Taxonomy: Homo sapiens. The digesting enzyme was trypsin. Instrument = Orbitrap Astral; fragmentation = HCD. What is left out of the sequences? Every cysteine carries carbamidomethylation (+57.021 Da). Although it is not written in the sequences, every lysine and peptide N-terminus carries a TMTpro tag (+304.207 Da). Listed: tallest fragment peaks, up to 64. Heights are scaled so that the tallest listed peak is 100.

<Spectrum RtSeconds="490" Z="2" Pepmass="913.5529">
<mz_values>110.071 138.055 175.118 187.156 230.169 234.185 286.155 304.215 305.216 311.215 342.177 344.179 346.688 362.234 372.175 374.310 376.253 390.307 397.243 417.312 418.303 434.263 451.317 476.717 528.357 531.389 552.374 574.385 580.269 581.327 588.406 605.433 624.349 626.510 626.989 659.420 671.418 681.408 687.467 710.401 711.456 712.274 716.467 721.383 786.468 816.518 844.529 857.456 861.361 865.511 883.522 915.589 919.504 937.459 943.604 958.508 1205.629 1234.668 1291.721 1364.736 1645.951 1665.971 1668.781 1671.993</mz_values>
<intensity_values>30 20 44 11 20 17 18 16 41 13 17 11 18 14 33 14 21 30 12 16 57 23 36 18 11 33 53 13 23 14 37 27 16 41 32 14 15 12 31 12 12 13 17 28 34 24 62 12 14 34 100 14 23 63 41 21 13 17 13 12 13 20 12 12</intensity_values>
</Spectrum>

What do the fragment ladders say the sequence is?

The precursor sits at m/z 913.5529 with charge 2+, so the neutral mass is 1825.091 Da.

With water plus a proton (19.018) as the starting point, the y ladder from the C-terminus reads:
y1 451.317: +432.299 = K(+304.21)
y2 552.374: +101.057 = T
y4 786.468: +234.094 = a gap, perhaps A + Y, or F + S, or H + P
y5 883.522: +97.054 = P
Delta mass, final y ion to intact peptide (MH+): 942.58 = a stretch that the mass alone does not identify

Stepping through the b ions from the N-terminus, beginning from a proton (1.007):
b1 418.303: +417.296 = L/I with the terminal +304.21
b2 531.389: +113.086 = L/I
b3 588.406: +57.017 = G
b4 716.467: +128.061 = Q
b5 844.529: +128.062 = Q
b6 943.604: +99.075 = V

That gives LLGQQVP[234.094]TK; these steps do not settle the rest. L stands for leucine or isoleucine, which have the same mass.

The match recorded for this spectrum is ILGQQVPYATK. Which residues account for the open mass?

234.094 = YA (calculated 234.100)
Calculated mass 1825.096 Da; observed 1825.091 Da.

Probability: 99%
Ion assignments: 305.216 [whole tag]; 390.307 [a1+]; 418.303 [b1+]; 451.317 [y1+]; 531.389 [b2+]; 552.374 [y2+]; 588.406 [b3+]; 716.467 [b4+]; 786.468 [y4+]; 844.529 [b5+]; 865.511 [y5-H2O+]; 883.522 [y5+]; 943.604 [b6+]